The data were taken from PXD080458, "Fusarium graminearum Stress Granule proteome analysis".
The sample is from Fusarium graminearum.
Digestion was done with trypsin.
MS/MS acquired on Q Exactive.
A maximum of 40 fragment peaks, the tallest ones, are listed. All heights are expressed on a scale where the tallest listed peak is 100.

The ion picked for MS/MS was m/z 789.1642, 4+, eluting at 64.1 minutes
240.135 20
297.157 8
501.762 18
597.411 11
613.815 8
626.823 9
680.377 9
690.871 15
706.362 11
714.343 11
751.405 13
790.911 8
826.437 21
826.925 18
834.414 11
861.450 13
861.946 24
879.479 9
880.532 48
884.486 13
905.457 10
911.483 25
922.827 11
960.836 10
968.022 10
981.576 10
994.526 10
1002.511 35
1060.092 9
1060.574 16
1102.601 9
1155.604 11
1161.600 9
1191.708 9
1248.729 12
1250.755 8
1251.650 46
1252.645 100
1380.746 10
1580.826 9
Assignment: ATTNDGLGPHAALLVAAAEKPFQ[+0.9840]QATQYIR (0.90)
Elemental formula: C140H221N39O44 | Calculated mass: 3152.6255 Da | Error: +0.7 ppm | Matched intensity: 51% | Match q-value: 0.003 | Source protein: alcohol dehydrogenase (FUG_LOCUS474722, A0A2H3HJW1) | Location: 237-266 | Precursor neutral mass: 3152.628 Da
Interpreted peaks: 626.823: y10++ | 680.377: y5 | 690.871: y11++ | 751.405: y6 | 790.911: y13++ | 826.437: y14++ | 861.450: y7-H2O | 861.946: y15++ | 879.479: y7 | 884.486: y25+++ | 911.483: y16++ | 922.827: y26+++ | 960.836: y27+++ | 968.022: y17++ | 994.526: y28+++ | 1060.092: y19++ | 1155.604: y21-NH3++ | 1252.645: y10 | 1380.746: y11 | 1580.826: y13